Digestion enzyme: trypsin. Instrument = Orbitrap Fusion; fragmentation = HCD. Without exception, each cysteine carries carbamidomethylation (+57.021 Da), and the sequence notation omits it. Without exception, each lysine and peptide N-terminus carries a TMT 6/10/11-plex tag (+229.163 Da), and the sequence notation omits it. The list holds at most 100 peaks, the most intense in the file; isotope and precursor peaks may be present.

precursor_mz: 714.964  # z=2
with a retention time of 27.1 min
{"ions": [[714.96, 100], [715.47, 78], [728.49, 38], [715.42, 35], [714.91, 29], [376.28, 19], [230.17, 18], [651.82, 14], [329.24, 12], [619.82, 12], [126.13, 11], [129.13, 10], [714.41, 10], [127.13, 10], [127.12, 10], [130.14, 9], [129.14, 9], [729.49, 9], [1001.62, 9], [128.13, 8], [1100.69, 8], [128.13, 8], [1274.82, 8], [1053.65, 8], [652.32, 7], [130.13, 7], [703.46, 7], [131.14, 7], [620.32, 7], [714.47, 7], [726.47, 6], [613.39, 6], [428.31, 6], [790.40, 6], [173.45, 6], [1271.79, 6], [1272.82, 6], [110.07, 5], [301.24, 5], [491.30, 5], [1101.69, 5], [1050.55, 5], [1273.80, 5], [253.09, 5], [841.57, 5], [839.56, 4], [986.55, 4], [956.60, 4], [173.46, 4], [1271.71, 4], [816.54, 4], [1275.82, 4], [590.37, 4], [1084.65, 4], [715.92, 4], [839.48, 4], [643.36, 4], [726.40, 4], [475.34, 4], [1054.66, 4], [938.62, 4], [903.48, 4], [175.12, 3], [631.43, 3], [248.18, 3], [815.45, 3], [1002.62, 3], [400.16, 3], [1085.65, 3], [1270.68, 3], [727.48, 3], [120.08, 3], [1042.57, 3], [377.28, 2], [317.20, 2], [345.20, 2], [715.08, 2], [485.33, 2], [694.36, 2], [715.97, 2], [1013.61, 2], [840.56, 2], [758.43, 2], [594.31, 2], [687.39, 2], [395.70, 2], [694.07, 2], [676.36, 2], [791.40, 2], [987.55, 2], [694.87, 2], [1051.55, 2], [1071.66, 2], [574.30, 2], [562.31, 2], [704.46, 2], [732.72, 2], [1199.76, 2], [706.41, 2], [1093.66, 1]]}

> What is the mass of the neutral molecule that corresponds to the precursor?
Applying (m/z − 1.00728) × 2 yields 1427.913 Da.

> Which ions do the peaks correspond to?
376.28 y1 +K; 491.30 y2 +D; 590.37 y3 +V; 703.46 y4 +L; 816.54 y5 +I; 1001.62 y7 +GQ; 1100.69 y8 +V; 329.24 b1 +V; 428.31 b2 +V; 485.33 b3 +G; 613.39 b4 +Q; 726.47 b5 +I; 839.56 b6 +L; 938.62 b7 +V; 1053.65 b8 +D; 301.24 a1; 714.96 p^2+; 230.17 whole tag; 126.13 reporter ion; 127.12 reporter ion; 127.13 reporter ion; 128.13 reporter ion; 128.13 reporter ion; 129.13 reporter ion; 129.14 reporter ion; 130.13 reporter ion; 130.14 reporter ion; 131.14 reporter ion; 377.28 y1 isotope; 704.46 y4 isotope; 715.47 p^2+ isotope; 715.97 p^2+ 2nd isotope; 727.48 b5 isotope; 840.56 b6 isotope; 1002.62 y7 isotope; 1054.66 b8 isotope; 1101.69 y8 isotope

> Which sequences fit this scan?
VVGQILVDK (prob. 99%)

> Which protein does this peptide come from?
Spermatogenesis-associated protein 31E1 (SPATA31E1, Q6ZUB1), residues 1322 to 1330.

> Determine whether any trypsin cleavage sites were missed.
None present.

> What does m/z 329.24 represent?
The ion observed at m/z 329.24 is b1. It represents the first residue (V), charge 1+.

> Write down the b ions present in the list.
b1, b2, b3, b4, b5, b6, b7 and b8.